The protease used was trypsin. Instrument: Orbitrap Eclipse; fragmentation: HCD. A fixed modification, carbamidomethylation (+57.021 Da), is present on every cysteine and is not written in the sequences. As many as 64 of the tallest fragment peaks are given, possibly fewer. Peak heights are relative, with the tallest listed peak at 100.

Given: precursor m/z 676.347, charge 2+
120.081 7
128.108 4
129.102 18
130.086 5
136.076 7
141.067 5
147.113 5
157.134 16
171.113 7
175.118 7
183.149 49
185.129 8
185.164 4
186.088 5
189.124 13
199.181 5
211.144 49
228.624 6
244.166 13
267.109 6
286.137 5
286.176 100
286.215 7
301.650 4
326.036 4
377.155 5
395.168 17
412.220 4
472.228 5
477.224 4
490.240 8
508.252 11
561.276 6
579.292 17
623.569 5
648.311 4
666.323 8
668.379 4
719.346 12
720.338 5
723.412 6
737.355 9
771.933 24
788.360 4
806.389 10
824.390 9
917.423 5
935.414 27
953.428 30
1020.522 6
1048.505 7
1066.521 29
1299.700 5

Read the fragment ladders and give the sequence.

Since the precursor at m/z 676.347 has charge 2+, its neutral mass is 1350.679 Da.

Starting from a proton (1.007), the b series reads from the N-terminus:
b2 267.109: +266.102 = tentatively E + H, order unknown
b3 395.168: +128.059 = Q
b4 508.252: +113.084 = L/I
b5 579.292: +71.040 = A
b6 666.323: +87.031 = S
b7 737.355: +71.032 = A
b8 824.390: +87.035 = S
b9 953.428: +129.038 = E
b10 1066.521: +113.093 = L/I
Subtract the last b ion from the whole peptide (MH+, less water): 267.16 = a gap (residues unknown)

What the steps support is <266.102>QLASASEL<267.16>; they leave the rest open. Mass does not tell L from I, so L stands for either.

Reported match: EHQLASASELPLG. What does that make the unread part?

EH accounts for the 266.102 gap (calc. 266.102).
PLG accounts for the 267.16 gap (calc. 267.158).
Peptide mass: 1350.678 Da (calculated).

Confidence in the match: secure, 99%
Fragment assignments: y2 = 189.124, y3 = 286.176, b2 = 267.109, b3 = 395.168, b4 = 508.252, b5 = 579.292, b6 = 666.323, b7 = 737.355, b8 = 824.390, b9 = 953.428, b9++ = 477.224, b10 = 1066.521, y2-H2O = 171.113, b3-H2O = 377.155, b4-H2O = 490.240, b5-H2O = 561.276, b6-H2O = 648.311, b7-H2O = 719.346, b7-NH3 = 720.338, b8-H2O = 806.389, b9-H2O = 935.414, b10-H2O = 1048.505, internal LA-CO = 157.134, internal LP-CO = 183.149, internal LA = 185.129, internal LP = 211.144